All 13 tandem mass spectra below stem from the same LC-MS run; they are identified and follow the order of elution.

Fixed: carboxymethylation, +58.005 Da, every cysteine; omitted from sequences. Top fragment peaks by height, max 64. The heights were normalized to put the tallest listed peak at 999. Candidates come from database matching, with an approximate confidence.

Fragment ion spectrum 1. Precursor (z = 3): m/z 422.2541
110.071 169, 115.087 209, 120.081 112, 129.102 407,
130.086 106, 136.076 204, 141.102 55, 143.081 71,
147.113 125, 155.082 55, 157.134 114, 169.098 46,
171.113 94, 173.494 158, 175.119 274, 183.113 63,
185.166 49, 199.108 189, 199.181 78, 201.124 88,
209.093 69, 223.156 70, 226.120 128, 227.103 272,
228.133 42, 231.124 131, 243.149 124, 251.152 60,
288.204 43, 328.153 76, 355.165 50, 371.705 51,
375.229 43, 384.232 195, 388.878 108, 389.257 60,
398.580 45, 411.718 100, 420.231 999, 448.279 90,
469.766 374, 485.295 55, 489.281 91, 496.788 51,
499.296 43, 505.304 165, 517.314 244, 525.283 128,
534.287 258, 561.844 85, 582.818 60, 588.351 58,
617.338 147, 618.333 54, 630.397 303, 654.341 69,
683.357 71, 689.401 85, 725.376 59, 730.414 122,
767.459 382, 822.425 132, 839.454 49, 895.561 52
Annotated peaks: y1 at 175.12 | y2 at 288.20 | y3 at 389.26 | y4 at 517.31 | y5 at 630.40 | y6 at 767.46 | y6++ at 384.23 | y7 at 895.56 | y7++ at 448.28 | y8++ at 505.30 | y9++ at 561.84 | y10+++ at 398.58 | b2 at 143.08 | b9++ at 489.28 | y4-H2O at 499.30 | y6-H2O++ at 375.23 | y8-NH3++ at 496.79 | y10-H2O++ at 588.35 | b6-NH3 at 618.33 | a2 at 115.09 | imm H at 110.07
Ranking: {"AAINKHIQTLR": 0.99}
PTMs: none

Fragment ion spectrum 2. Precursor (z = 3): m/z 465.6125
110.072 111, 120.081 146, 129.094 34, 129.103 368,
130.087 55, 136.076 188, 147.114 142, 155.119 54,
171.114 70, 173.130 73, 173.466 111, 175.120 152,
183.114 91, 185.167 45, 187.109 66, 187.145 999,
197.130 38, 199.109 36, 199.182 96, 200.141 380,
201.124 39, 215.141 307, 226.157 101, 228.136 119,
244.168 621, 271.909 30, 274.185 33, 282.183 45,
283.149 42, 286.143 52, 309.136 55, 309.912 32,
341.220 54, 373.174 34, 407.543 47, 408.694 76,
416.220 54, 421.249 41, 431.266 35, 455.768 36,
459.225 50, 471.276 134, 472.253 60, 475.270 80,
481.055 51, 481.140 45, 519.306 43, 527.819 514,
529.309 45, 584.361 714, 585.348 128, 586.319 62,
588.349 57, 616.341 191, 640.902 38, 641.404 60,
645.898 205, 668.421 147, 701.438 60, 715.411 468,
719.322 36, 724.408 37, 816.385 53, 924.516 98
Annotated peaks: y1 at 175.12 | y8++ at 471.28 | y9++ at 527.82 | y10++ at 584.36 | y11++ at 640.90 | b2 at 228.14 | b3 at 341.22 | y6-NH3 at 724.41 | y8-NH3 at 924.52 | y9-NH3++ at 519.31 | a2 at 200.14 | y11++ 13C at 641.40
Ranking: {"NLIITVRPANQR": 0.90}
PTMs: none

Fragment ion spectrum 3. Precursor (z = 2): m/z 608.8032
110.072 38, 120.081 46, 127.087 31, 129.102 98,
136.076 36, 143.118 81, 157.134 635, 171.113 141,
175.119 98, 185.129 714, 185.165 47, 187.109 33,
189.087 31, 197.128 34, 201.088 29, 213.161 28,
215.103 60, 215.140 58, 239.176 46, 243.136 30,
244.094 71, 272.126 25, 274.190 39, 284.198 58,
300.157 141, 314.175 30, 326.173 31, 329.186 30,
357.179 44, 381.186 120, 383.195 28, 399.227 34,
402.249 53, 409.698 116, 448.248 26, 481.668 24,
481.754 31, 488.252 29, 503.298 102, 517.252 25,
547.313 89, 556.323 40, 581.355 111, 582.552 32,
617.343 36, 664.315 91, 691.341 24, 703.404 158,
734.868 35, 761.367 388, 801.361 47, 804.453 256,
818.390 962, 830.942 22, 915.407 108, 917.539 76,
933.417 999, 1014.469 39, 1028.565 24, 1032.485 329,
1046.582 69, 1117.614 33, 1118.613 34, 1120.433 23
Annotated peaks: y1 at 175.12 | y2 at 274.19 | y3 at 402.25 | y4 at 503.30 | y5 at 664.32 | y6 at 761.37 | y6++ at 381.19 | y7 at 818.39 | y7++ at 409.70 | y8 at 933.42 | y9 at 1032.49 | b2 at 185.13 | b3 at 284.20 | b4 at 399.23 | y7-NH3 at 801.36 | y8-H2O at 915.41 | y9-H2O at 1014.47 | a2 at 157.13 | internal-LV-CO at 185.17 | internal-VD-CO at 187.11 | internal-LV at 213.16 | internal-VD at 215.10 | internal-VDG at 272.13 | internal-TQV at 329.19
Ranking: {"ALVDGPCTQVR": 0.99}
PTMs: only the fixed ones

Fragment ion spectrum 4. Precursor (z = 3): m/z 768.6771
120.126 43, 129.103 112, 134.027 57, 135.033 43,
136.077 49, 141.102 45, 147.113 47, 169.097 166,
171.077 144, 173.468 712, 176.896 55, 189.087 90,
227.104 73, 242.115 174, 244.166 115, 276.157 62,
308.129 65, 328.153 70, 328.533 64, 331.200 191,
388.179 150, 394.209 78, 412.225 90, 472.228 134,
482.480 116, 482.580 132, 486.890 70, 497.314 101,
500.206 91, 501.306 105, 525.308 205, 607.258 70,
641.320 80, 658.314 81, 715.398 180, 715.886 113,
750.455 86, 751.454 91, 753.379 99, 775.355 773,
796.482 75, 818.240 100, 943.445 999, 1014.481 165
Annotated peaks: y1 at 147.11 | y2 at 276.16 | y5 at 607.26 | y7 at 775.36 | y7++ at 388.18 | y9 at 943.45 | y9++ at 472.23 | y10 at 1014.48 | b2 at 189.09 | b7 at 658.31 | y1-H2O at 129.10 | b2-H2O at 171.08 | b3-H2O at 242.12 | b8-H2O at 753.38 | internal-AP-CO at 141.10 | internal-AP at 169.10 | internal-PE at 227.10 | internal-PET at 328.15 | internal-PASED at 500.21 | internal-PETAIE at 641.32
Ranking: {"STAPETAIECTQAPAPASEDEK": 0.90}
PTMs: only the fixed ones

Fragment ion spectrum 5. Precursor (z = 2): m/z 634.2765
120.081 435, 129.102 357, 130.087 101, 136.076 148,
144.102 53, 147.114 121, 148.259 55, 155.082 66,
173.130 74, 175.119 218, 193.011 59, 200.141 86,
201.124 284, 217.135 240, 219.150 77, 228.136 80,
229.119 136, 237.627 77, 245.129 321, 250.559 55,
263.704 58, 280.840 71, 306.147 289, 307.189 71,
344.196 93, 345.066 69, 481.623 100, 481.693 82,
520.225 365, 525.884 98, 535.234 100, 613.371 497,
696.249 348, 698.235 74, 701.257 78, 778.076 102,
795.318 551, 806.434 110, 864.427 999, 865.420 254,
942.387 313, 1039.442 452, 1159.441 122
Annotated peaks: y1 at 175.12 | y4 at 535.23 | y5 at 696.25 | y6 at 795.32 | y7 at 942.39 | y8 at 1039.44 | y8++ at 520.23 | b2 at 229.12 | a2 at 201.12 | imm F at 120.08
Ranking: {"VEPFVCAQCR": 0.99}
PTMs: only the fixed ones

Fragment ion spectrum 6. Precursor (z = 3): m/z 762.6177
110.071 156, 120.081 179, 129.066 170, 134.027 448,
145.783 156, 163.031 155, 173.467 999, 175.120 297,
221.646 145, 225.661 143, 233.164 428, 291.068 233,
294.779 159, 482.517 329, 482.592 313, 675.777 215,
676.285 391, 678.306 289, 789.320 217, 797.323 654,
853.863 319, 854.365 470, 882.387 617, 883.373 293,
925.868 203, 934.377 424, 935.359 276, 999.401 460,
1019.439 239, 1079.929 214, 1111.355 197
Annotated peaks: y1 at 175.12 | y7 at 882.39 | y8 at 1019.44 | y11++ at 675.78 | y13++ at 797.32 | y14++ at 853.86 | y15++ at 934.38 | b2 at 129.07 | y15-NH3++ at 925.87 | imm H at 110.07 | imm F at 120.08 | y14++ 13C at 854.37
Ranking: {"AGCECLNESDEHGFDNCLR": 0.90}
PTMs: only the fixed ones

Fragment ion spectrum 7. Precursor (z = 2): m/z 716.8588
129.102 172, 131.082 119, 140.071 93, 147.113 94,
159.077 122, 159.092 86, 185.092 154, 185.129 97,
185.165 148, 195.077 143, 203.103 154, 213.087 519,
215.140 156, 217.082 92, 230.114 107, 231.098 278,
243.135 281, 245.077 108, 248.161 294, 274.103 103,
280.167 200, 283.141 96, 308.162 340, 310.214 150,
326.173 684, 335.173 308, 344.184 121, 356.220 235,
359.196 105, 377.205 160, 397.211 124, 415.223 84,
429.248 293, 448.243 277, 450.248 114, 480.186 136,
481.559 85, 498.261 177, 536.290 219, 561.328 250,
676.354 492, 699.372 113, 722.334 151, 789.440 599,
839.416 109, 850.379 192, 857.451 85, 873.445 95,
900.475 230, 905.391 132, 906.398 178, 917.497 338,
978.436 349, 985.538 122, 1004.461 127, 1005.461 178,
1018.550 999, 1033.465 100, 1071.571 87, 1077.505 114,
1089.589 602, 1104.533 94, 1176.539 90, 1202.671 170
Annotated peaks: y4 at 480.19 | y7 at 850.38 | y8 at 978.44 | y9 at 1077.51 | b2 at 243.14 | b3 at 356.22 | a2 at 215.14
Ranking: {"LELVQQELGSCR": 0.90}
PTMs: only the fixed ones
Another precursor seems to contribute: ETLATQLDLAETK (2+, m/z 716.88): y1 at 147.11 | b2 at 231.10 | y2 at 248.16 | b3 at 344.18 | y3 at 377.21 | b4 at 415.22 | y4 at 448.24 | y5 at 561.33 | y6 at 676.35 | y7 at 789.44 | y8 at 917.50 | y9 at 1018.55 | y10 at 1089.59 | y11 at 1202.67

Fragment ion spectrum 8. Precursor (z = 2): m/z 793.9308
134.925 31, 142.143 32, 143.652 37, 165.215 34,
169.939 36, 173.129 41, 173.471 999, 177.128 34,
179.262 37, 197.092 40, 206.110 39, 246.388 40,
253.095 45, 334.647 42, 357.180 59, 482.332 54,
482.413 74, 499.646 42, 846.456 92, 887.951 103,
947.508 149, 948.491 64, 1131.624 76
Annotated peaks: y8 at 846.46 | y9 at 947.51 | y11 at 1131.62 | b3 at 357.18
Ranking: {"LENVAITGPAVPYSR": 0.90}
PTMs: none

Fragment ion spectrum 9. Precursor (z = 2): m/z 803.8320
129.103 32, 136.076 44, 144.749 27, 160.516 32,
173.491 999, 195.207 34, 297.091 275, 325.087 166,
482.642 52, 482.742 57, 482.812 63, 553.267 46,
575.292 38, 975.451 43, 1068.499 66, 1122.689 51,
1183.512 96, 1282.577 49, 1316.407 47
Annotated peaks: y5 at 553.27 | y10 at 1068.50 | y11 at 1183.51 | y12 at 1282.58 | b2 at 325.09 | y1-H2O at 129.10 | a2 at 297.09 | imm Y at 136.08
Ranking: {"CYVDGSEEIGSDFK": 0.90}
PTMs: only the fixed ones

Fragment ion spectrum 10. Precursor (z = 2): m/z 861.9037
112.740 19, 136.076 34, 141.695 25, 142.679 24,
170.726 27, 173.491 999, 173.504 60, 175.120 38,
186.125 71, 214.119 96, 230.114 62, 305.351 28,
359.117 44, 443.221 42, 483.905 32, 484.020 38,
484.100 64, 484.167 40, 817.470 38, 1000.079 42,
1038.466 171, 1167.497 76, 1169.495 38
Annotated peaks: y1 at 175.12 | y8 at 1038.47 | y9 at 1167.50 | b2 at 214.12 | b4 at 443.22 | a2 at 186.13
Ranking: {"NVTQIEPFCLETDR": 0.90}
PTMs: only the fixed ones

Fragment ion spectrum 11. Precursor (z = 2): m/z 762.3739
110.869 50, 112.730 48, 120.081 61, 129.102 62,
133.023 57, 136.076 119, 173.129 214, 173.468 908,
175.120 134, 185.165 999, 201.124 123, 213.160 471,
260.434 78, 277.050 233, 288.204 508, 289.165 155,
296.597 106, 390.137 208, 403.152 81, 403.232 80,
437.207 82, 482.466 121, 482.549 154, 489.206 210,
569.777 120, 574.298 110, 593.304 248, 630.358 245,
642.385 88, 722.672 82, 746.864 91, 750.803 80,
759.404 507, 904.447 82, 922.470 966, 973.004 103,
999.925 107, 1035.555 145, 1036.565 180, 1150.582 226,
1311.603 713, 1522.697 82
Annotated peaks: y1 at 175.12 | y2 at 288.20 | y3 at 403.23 | y5 at 630.36 | y6 at 759.40 | y7 at 922.47 | y8 at 1035.56 | y9 at 1150.58 | y10 at 1311.60 | b2 at 213.16 | b4 at 489.21 | y7-H2O at 904.45 | a2 at 185.17 | internal-CD at 277.05 | internal-ICD at 390.14 | imm Y at 136.08 | y8 13C at 1036.57
Ranking: {"VICDIYENLDLR": 0.99}
PTMs: only the fixed ones

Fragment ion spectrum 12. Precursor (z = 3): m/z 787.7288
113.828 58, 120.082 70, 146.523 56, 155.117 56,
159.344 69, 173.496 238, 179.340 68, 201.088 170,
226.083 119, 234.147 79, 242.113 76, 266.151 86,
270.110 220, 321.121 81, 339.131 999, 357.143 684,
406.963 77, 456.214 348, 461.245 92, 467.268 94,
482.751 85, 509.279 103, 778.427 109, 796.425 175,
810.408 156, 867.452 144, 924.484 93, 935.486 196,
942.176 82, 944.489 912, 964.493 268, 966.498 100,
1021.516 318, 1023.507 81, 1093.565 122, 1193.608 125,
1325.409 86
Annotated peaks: y2 at 234.15 | y5 at 509.28 | y8 at 810.41 | y9 at 867.45 | y10 at 964.49 | y10++ at 482.75 | y11 at 1021.52 | y13 at 1193.61 | y21++ at 944.49 | b2 at 201.09 | y21-H2O++ at 935.49 | b3-H2O at 270.11 | b4-H2O at 357.14 | b5-H2O at 456.21 | internal-PPA at 266.15 | imm F at 120.08
Ranking: {"[Acetyl]-ASSSVPPATVSAATAGPGPGFGFASK": 0.90}
PTMs: acetylation on the N-terminus

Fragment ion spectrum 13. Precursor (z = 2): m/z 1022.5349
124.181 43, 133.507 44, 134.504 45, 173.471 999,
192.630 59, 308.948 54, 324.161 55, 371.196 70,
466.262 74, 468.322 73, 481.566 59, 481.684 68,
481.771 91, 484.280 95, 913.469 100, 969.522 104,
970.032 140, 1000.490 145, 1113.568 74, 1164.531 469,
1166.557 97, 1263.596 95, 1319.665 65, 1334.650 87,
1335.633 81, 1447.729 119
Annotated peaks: y10 at 1164.53 | y11 at 1263.60 | y12 at 1334.65 | y13 at 1447.73 | b4 at 371.20 | b5 at 484.28 | b5-H2O at 466.26
Ranking: {"EIAGLLLAVPSCDISLTDR": 0.90}
PTMs: only the fixed ones

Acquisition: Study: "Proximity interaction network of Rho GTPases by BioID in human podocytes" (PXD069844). The material is from Homo sapiens. The peptides come from proteins digested with trypsin. Data were collected on Orbitrap Fusion.